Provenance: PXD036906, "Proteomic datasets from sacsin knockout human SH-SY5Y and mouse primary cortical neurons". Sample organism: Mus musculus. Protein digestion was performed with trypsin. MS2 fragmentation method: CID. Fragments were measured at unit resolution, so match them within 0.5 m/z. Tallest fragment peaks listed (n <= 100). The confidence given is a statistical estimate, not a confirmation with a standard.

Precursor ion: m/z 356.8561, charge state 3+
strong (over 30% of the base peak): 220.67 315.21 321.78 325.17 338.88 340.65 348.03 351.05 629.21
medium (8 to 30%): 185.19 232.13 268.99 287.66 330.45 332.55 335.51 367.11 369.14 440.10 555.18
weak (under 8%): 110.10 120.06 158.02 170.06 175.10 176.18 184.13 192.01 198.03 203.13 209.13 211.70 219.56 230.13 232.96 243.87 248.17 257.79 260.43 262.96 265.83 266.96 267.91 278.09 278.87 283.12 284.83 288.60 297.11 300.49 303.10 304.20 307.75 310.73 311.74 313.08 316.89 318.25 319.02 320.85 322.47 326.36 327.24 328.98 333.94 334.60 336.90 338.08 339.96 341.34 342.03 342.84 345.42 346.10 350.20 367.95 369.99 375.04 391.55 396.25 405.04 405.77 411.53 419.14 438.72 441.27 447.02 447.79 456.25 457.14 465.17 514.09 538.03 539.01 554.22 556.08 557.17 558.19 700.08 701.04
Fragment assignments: y1 at 175.10, y2 at 232.13, y3 at 369.14, y3²⁺ at 185.19, y4 at 440.10, y4²⁺ at 220.67, y5 at 555.18, y5²⁺ at 278.09, b1 at 367.11, b3 at 629.21, b3²⁺ at 315.21, b5²⁺ at 419.14, y5-H2O²⁺ at 268.99, imm. F at 120.06, b1 13C at 367.95, y3 13C at 369.99, y4 13C at 441.27, y5 13C at 556.08
Proposed peptide: (+229.16)-HFDAHGR
Estimated confidence: 99%
Chemical formula: C44[13C]4H70N15[15N]O12
Calculated monoisotopic mass: 1067.5464 Da
Precursor mass error: +0.1 ppm
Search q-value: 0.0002
Protein's organism: Mus musculus
Neutral mass: 1067.546 Da